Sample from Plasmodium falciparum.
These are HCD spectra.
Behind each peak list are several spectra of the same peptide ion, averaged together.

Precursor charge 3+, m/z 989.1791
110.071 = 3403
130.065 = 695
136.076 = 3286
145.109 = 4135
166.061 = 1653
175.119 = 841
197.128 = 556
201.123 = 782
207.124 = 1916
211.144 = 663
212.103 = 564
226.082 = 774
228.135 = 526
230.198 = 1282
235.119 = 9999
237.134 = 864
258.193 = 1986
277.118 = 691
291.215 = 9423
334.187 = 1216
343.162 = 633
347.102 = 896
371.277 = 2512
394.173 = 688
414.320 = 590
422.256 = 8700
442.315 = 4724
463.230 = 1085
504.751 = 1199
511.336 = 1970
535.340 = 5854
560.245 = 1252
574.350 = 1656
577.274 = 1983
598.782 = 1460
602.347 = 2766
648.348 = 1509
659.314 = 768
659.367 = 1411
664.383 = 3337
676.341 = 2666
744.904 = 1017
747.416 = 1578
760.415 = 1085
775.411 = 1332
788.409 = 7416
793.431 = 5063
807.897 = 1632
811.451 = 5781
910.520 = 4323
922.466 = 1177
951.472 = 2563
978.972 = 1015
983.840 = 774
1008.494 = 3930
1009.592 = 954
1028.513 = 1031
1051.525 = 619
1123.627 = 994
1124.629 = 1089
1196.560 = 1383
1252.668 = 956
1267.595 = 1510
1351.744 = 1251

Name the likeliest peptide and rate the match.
{"(+144.10)-ILAC(+57.02)GEYGMGALPHVENVVFEIMK(+144.10)": "high"}

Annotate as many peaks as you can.
imm(H)	110.071
imm(Y)	136.076
cleaved tag	145.109
PH-CO internal	207.124
LP internal	211.144
a1	230.198
PH internal	235.119
HV internal	237.134
b1	258.193
FE internal	277.118
y1	291.215
PHV internal	334.187
VEN internal	343.162
C(+57.02)GE internal	347.102
b2	371.277
a3	414.320
y2	422.256
b3	442.315
PHVE internal	463.230
y3	535.340
a4	574.350
PHVEN internal	577.274
b4	602.347
b5	659.367
y4	664.383
PHVENV internal	676.341
y11^2	744.904
a6	760.415
b6	788.409
y12^2	793.431
b14^2	807.897
y5	811.451
y6	910.520
b7	951.472
b17^2	978.972
b8	1008.494
y7	1009.592
b18^2	1028.513
y8	1123.627
y8 M+1	1124.629
b10	1196.560
y9	1252.668
b11	1267.595
y10	1351.744

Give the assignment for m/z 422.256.
The peak at m/z 422.256 is the ion y2, which here means the last 2 residues (MK), charge 1+.

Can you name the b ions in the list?
b1, b2, b3, b4, b5, b6, b7, b8, b10, b11, b14, b17 and b18.